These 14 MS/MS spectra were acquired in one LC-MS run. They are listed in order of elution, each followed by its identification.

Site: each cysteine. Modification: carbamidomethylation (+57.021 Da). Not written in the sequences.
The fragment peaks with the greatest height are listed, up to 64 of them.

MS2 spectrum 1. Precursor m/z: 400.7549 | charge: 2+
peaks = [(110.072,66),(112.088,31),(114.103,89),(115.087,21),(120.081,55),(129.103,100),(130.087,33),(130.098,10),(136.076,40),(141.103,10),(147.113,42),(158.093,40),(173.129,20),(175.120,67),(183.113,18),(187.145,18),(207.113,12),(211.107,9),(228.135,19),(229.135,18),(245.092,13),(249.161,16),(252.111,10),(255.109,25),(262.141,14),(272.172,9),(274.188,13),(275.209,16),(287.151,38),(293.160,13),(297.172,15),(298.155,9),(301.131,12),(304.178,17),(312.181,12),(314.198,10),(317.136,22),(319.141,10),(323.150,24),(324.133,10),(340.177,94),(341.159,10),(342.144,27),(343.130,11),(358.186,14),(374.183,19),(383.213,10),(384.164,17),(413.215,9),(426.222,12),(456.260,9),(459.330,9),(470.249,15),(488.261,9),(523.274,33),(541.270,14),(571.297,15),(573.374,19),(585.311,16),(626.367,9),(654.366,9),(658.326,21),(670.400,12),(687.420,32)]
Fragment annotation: y1 (147.113), y2 (275.209), y4 (459.330), y5 (573.374), y6 (687.420), b2 (228.135), b4 (413.215), y1-H2O (129.103), y1-NH3 (130.087), b2-NH3 (211.107)
Candidates, best first: {"LNNALKK": "fairly confident"}
Share of listed intensity explained: 20%

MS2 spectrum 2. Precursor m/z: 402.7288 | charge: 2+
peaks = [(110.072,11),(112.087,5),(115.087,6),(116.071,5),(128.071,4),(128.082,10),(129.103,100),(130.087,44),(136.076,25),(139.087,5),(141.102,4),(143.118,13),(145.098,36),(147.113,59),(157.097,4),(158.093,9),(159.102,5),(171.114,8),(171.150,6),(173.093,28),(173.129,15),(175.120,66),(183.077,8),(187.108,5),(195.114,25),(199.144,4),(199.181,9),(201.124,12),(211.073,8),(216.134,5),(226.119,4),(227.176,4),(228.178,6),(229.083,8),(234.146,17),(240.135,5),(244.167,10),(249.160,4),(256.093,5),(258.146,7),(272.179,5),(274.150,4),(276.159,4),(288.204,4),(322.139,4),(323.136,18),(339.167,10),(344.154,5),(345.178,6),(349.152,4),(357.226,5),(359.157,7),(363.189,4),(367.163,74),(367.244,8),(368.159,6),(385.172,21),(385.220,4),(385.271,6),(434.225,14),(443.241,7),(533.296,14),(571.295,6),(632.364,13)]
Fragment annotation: y1 (147.113), y2 (234.146), y3 (363.189), y4 (434.225), y5 (533.296), y6 (632.364), b2 (173.093), y1-H2O (129.103), y1-NH3 (130.087), y2-H2O (216.134), y3-H2O (345.178), y5-H2O 2+ (258.146), a2 (145.098), a3 (244.167)
Candidates, best first: {"TAVVAESK": "confident"}
Share of listed intensity explained: 41%

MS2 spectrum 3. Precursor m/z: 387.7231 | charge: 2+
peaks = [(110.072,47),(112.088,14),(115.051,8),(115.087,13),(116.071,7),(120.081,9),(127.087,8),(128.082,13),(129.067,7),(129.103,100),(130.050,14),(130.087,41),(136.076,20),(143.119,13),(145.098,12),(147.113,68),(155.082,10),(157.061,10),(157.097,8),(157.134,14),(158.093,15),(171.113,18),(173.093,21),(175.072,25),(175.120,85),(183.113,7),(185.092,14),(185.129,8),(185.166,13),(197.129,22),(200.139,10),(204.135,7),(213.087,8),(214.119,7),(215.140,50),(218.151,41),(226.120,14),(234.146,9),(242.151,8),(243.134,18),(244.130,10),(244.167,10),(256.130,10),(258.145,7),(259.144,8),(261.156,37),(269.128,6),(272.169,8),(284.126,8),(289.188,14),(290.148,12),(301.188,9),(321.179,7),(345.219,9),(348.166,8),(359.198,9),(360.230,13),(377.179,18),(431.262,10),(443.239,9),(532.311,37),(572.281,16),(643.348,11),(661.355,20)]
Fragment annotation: y1 (147.113), y2 (261.156), y3 (360.230), y4 (431.262), y5 (532.311), y6 (661.355), b2 (243.134), y1-H2O (129.103), y1-NH3 (130.087), y2-NH3 (244.130), y5-NH3 2+ (258.145), y6-H2O (643.348), a2 (215.140)
Candidates, best first: {"IETAVNK": "confident"}
Share of listed intensity explained: 37%

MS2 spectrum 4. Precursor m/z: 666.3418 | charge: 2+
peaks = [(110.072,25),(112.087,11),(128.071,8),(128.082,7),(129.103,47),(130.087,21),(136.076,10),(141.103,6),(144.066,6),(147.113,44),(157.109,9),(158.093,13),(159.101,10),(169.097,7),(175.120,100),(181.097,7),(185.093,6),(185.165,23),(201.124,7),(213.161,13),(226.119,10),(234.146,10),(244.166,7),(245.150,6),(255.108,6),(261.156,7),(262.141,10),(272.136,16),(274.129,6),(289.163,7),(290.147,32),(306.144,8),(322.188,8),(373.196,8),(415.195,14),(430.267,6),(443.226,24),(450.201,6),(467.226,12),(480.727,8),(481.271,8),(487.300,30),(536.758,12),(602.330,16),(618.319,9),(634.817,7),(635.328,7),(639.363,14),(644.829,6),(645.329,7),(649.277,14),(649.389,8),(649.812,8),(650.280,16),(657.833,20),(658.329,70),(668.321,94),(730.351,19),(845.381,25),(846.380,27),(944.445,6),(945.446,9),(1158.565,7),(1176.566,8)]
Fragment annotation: y1 (175.120), y2 (289.163), y4 (487.300), y5 (602.330), b7 (730.351), b8 (845.381), b9 (944.445), y1-H2O (157.109), y1-NH3 (158.093), y2-NH3 (272.136), p-NH3 2+ (657.833), imm(R-NH3) (112.087), b8 isotope (846.380)
Candidates, best first: {"RAQTSADDVVNR": "fairly confident"}
Share of listed intensity explained: 29%

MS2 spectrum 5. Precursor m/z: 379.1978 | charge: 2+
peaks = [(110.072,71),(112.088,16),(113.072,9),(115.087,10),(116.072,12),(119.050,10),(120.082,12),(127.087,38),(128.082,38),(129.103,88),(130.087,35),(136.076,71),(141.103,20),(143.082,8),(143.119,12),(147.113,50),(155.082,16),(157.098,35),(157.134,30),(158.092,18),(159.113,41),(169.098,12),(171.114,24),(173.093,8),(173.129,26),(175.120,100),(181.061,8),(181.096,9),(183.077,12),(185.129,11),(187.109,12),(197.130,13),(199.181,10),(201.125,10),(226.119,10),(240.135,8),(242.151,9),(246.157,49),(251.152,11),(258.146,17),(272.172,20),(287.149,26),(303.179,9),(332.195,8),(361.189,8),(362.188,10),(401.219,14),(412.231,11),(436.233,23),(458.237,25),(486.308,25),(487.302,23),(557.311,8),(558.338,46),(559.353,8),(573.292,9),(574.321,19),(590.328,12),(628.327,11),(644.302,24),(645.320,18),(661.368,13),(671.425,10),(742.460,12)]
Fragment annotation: y1 (175.120), y2 (246.157), y4 (458.237), y6 (644.302), b2 (171.114), y1-NH3 (158.092), a2 (143.119), imm(R-NH3) (112.088)
Candidates, best first: {"LGEPDAR": "confident"}
Share of listed intensity explained: 19%

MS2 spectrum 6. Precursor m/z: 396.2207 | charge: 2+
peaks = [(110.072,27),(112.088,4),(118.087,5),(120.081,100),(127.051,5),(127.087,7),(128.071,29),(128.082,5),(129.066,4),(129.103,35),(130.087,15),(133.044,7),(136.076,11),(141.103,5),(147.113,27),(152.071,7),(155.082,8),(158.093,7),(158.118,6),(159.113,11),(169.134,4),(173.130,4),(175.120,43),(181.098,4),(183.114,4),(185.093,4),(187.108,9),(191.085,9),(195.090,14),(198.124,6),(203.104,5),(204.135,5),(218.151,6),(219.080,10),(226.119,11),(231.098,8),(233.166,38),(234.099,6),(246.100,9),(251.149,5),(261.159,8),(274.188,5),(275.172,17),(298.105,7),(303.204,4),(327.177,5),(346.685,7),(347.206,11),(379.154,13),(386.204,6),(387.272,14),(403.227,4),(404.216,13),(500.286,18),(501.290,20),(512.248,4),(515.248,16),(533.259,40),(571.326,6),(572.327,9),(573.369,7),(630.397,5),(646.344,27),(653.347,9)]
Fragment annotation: y1 (147.113), y2 (204.135), y3 (303.204), y6 2+ (346.685), y1-H2O (129.103), y1-NH3 (130.087), y2-NH3 (187.108), a2 (169.134), imm(Y) (136.076)
Candidates, best first: {"VPYEVGK": "fairly confident"}
Share of listed intensity explained: 15%

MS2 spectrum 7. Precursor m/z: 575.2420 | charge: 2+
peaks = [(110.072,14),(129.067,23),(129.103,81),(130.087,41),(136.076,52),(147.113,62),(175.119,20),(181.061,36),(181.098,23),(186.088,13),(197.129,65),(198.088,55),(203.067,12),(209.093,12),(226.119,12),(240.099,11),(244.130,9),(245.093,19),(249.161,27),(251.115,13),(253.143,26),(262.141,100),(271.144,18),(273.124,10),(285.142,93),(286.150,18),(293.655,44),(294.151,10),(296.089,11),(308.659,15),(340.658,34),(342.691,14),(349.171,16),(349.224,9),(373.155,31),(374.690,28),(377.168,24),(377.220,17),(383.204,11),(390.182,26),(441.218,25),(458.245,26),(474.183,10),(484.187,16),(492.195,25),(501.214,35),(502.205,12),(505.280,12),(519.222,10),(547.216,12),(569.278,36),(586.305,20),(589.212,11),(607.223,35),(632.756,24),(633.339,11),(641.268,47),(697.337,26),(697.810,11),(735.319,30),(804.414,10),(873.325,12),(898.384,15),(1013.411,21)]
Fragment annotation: y1 (147.113), y6 (873.325), y1-H2O (129.103), y1-NH3 (130.087), a2 (249.161), imm(Y) (136.076)
Candidates, best first: {"LYEYCNCK": "fairly confident"}
Share of listed intensity explained: 17%

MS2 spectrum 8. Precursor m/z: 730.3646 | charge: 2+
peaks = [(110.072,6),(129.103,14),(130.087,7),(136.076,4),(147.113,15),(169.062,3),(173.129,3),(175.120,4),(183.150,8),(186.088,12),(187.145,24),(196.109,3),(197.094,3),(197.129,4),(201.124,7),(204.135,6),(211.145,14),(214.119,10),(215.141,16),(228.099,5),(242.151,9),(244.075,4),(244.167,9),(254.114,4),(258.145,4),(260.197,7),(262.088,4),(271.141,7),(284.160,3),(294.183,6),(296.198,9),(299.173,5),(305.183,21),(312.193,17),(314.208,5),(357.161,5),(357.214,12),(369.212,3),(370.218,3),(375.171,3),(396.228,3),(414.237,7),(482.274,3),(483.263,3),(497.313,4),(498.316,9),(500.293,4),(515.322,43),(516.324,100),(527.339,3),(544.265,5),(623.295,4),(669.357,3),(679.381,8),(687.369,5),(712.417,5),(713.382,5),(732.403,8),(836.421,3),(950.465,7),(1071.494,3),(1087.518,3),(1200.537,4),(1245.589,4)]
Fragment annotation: y1 (147.113), y2 (260.197), y7 (836.421), y8 (950.465), y9 (1087.518), y9 2+ (544.265), y11 (1245.589), y11 2+ (623.295), b2 (215.141), b10 (1071.494), b11 (1200.537), y1-H2O (129.103), y1-NH3 (130.087), b2-H2O (197.129), b3-H2O (284.160), a2 (187.145), imm(H) (110.072)
Candidates, best first: {"TISAHNFNADEIK": "confident"}
Share of listed intensity explained: 23%

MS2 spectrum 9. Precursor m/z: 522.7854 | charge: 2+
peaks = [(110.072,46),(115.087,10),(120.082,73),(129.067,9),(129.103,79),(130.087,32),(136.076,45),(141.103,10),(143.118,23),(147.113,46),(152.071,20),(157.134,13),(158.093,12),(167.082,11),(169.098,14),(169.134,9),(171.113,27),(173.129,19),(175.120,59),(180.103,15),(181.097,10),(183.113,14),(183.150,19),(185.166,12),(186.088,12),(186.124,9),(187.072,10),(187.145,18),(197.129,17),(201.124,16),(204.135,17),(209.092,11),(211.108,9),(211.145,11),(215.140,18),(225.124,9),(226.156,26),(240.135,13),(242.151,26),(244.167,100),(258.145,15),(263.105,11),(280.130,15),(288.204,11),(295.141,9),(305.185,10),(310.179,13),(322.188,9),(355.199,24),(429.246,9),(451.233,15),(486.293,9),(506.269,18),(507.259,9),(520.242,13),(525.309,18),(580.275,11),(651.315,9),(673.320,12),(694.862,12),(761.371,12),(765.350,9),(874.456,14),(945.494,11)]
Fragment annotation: y1 (147.113), y6 (761.371), y7 (874.456), y8 (945.494), b2 (171.113), y1-H2O (129.103), y1-NH3 (130.087), y2-H2O (258.145), a2 (143.118)
Candidates, best first: {"VALNEELEK": "fairly confident"}
Share of listed intensity explained: 21%

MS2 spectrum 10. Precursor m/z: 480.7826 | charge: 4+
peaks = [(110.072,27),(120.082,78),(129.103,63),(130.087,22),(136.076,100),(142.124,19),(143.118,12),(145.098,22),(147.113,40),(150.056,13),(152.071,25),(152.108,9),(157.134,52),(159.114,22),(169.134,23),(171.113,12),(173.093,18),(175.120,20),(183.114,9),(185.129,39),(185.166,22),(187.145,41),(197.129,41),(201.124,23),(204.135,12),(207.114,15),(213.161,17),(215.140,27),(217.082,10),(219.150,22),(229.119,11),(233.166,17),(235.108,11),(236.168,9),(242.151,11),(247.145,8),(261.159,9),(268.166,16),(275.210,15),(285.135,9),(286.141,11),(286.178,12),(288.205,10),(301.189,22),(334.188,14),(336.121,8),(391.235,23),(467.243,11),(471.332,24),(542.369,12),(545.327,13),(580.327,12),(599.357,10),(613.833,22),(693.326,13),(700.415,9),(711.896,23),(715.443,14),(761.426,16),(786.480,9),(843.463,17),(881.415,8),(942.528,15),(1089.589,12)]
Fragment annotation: y1 (147.113), y2 (275.210), y4 (471.332), y4 2+ (236.168), y5 (542.369), y8 (843.463), y9 (942.528), y10 (1089.589), y11 2+ (613.833), y13 2+ (711.896), y14 2+ (761.426), b2 (215.140), b3 (286.178), y1-H2O (129.103), y1-NH3 (130.087), b2-H2O (197.129), b3-H2O (268.166), a2 (187.145), internal VGE (286.141), internal PVH (334.188), internal PVHFV (580.327), imm(H) (110.072), imm(F) (120.082)
Candidates, best first: {"LTAIVPVHFVGEDAPVKK": "confident"}
Share of listed intensity explained: 43%

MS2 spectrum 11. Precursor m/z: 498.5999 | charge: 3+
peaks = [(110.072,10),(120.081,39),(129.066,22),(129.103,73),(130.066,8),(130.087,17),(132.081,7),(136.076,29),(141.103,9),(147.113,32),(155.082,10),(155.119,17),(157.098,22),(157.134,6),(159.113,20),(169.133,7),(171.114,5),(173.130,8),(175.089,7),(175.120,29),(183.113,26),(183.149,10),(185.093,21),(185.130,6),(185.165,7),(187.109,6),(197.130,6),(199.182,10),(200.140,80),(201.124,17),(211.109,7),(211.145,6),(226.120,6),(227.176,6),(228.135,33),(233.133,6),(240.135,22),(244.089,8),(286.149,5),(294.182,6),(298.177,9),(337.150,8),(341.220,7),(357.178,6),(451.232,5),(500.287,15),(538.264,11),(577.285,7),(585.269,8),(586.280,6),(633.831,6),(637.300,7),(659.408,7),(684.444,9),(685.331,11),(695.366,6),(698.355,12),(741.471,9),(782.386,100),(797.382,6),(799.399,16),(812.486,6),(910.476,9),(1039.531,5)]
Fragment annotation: y1 (175.120), y3 (451.232), y3 2+ (226.120), y4 (538.264), y5 (685.331), y6 (782.386), y7 (910.476), y8 (1039.531), y9 2+ (577.285), y10 2+ (633.831), b2 (228.135), b3 (341.220), y2-H2O (286.149), b2-NH3 (211.109), a2 (200.140), internal LNE (357.178), imm(F) (120.081)
Candidates, best first: {"NLLNEKPFSFER": "confident"}
Share of listed intensity explained: 38%

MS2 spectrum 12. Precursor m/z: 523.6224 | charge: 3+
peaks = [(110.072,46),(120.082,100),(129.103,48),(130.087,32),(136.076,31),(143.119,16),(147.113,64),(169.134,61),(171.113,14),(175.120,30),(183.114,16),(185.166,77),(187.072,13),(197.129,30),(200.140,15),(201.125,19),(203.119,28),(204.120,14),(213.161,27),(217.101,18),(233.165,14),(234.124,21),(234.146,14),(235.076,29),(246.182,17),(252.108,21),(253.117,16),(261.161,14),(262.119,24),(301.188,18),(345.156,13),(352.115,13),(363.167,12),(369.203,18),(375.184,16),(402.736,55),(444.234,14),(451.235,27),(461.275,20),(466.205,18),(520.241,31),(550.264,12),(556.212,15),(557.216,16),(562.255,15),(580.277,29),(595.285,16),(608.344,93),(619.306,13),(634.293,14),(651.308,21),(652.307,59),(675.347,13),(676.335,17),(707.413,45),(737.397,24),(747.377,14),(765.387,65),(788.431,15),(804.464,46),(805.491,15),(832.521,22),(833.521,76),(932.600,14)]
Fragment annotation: y1 (147.113), y2 (246.182), y4 (461.275), y5 (608.344), y6 (707.413), y7 (804.464), y7 2+ (402.736), b6 (595.285), b7 (652.307), b8 (765.387), y1-H2O (129.103), y1-NH3 (130.087), b7-H2O (634.293), b8-H2O (747.377), a8 (737.397), internal FNT-H2O (345.156), internal FNT (363.167), imm(H) (110.072), imm(F) (120.082)
Candidates, best first: {"GGTEHLGLPVFNTVK": "confident"}
Share of listed intensity explained: 44%

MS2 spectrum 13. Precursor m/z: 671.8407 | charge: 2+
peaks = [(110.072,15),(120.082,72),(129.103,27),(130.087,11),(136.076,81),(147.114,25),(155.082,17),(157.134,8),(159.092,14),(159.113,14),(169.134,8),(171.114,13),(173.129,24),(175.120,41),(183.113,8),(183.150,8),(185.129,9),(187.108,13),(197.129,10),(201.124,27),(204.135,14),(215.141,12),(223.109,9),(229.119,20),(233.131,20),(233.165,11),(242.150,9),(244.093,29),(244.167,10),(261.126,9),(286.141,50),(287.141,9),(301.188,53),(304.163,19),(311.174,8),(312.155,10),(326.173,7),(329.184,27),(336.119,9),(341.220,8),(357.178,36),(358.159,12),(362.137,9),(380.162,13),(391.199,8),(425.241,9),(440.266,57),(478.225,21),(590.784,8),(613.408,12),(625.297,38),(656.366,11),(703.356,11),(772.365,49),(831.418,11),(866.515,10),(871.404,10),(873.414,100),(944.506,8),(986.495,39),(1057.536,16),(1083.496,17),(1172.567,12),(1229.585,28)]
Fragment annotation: y1 (175.120), y2 (304.163), y3 (391.199), y4 (478.225), y5 (625.297), y6 (772.365), y7 (873.414), y8 (986.495), y9 (1057.536), y10 (1172.567), y11 (1229.585), b2 (171.114), b3 (286.141), b4 (357.178), a4 (329.184), internal AL-CO (157.134), internal AL (185.129), internal LT-H2O (197.129), internal LT (215.141), internal GDA (244.093), imm(F) (120.082)
Candidates, best first: {"IGDALTFFSSER": "confident"}
Share of listed intensity explained: 48%

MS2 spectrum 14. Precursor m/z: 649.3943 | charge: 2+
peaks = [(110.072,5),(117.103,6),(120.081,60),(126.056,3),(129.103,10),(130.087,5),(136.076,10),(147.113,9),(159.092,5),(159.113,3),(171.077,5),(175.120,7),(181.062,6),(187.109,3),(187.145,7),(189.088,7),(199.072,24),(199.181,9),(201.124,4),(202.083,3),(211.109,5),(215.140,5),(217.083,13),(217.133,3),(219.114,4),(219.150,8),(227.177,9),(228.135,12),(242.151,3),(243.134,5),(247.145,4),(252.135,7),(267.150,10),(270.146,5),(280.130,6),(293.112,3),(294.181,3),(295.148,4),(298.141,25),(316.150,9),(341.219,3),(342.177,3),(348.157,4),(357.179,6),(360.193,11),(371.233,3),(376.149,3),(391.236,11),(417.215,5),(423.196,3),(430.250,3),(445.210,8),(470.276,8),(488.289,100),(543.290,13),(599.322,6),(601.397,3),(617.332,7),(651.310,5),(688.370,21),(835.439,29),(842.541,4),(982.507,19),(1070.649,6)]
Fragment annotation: y1 (147.113), y5 (601.397), y7 (842.541), y9 (1070.649), b2 (228.135), b3 (357.179), y1-H2O (129.103), y1-NH3 (130.087), y3-H2O (371.233), b2-NH3 (211.109)
Candidates, best first: {"VQEVLQLVELK": "fairly confident"}
Share of listed intensity explained: 10%
Further peaks fit a co-eluting peptide: ESVFFAEPPFK (2+, m/z 649.33): b2 (217.083), y2 (294.181), b3 (316.150), y3 (391.236), y4 (488.289), y5 (617.332), y6 (688.370), y7 (835.439), y8 (982.507)

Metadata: Protease used: trypsin. Tandem mass spectra were obtained on Q Exactive HF-X by means of HCD fragmentation.